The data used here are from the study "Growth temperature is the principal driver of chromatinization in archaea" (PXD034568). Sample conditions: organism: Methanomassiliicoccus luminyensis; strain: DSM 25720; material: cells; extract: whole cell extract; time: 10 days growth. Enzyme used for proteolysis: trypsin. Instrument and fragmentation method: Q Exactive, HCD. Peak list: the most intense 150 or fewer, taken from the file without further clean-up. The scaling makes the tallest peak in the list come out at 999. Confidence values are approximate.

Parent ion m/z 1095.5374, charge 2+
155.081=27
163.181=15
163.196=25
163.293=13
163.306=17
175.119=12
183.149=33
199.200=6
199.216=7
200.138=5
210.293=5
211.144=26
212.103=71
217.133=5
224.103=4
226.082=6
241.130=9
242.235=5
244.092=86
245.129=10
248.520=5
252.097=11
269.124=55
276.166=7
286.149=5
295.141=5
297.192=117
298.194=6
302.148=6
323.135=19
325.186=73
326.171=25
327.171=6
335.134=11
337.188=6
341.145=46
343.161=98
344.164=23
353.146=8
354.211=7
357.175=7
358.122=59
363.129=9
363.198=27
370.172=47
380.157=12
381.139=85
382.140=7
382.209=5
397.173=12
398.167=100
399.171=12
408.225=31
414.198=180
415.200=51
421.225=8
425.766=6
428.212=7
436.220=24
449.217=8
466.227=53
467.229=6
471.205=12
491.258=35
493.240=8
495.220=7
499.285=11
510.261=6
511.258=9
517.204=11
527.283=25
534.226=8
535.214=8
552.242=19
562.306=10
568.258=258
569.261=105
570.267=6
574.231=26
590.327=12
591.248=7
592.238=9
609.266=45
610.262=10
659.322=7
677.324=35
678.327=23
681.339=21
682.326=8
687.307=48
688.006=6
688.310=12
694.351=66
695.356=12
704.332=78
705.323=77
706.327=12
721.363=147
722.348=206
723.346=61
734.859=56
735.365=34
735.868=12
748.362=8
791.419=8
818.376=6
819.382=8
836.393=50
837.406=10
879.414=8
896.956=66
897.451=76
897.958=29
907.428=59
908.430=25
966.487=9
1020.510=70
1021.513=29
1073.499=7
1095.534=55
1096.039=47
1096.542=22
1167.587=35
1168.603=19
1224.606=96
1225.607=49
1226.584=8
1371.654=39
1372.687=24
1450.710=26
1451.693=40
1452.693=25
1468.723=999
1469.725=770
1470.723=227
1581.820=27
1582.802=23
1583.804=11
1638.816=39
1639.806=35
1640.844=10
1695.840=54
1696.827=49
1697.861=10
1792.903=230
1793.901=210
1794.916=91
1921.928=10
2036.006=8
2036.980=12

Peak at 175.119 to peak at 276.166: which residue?
That is a gap of 101.047, so it matches threonine (T) (residue mass 101.048).

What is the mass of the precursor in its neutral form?
That works out to 2189.060 Da: (m/z − 1.00728) × 2.

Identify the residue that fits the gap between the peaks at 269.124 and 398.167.
The separation is 129.043, consistent with glutamate (E) at residue mass 129.043.

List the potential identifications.
GPNEPGGIPFGFLADMVQSTR (99%)

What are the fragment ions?
155.08 is b2 | 175.12 is y1 | 183.15 is internal IP-CO | 211.14 is internal IP | 212.10 is internal PN | 217.13 is internal PF-CO | 226.08 is internal NE-H2O | 241.13 is a3 | 244.09 is internal NE | 245.13 is internal PF | 252.10 is b3-NH3 | 269.12 is b3 | 276.17 is y2 | 302.15 is internal PFG | 323.14 is internal PNE-H2O | 325.19 is internal PGGI | 341.15 is internal PNE | 363.20 is y3 | 370.17 is a4 | 380.16 is b4-H2O | 381.14 is b4-NH3 | 382.14 is b4-NH3 isotope | 398.17 is b4 | 399.17 is b4 isotope | 449.22 is internal PFGF | 491.26 is y4 | 495.22 is b5 | 534.23 is b6-H2O | 535.21 is b6-NH3 | 552.24 is b6 | 562.31 is internal PFGFL | 590.33 is y5 | 591.25 is b7-H2O | 592.24 is b7-NH3 | 609.27 is b7 | 677.32 is y12-H2O++ | 694.35 is a8 | 695.36 is a8 isotope | 704.33 is b8-H2O | 705.32 is b8-NH3 | 706.33 is b8-NH3 isotope | 721.36 is y6 | 722.35 is b8 | 723.35 is b8 isotope | 734.86 is y13++ | 735.37 is y13++ isotope | 735.87 is y13++ 2nd isotope | 791.42 is y14++ | 818.38 is y7-H2O | 836.39 is y7 | 896.96 is y17++ | 897.45 is y17++ isotope | 897.96 is y17++ 2nd isotope | 907.43 is y8 | 908.43 is y8 isotope | 1020.51 is y9 | 1021.51 is y9 isotope | 1095.53 is p++ | 1096.04 is p++ isotope | 1096.54 is p++ 2nd isotope | 1167.59 is y10 | 1224.61 is y11 | 1225.61 is y11 isotope | 1371.65 is y12 | 1450.71 is y13-H2O | 1451.69 is b15-H2O | 1452.69 is b15-H2O isotope | 1468.72 is y13 | 1469.73 is y13 isotope | 1470.72 is y13 2nd isotope | 1581.82 is y14 | 1638.82 is y15 | 1639.81 is y15 isotope | 1695.84 is y16 | 1792.90 is y17 | 1793.90 is y17 isotope | 1794.92 is y17 2nd isotope | 1921.93 is y18 | 2036.01 is y19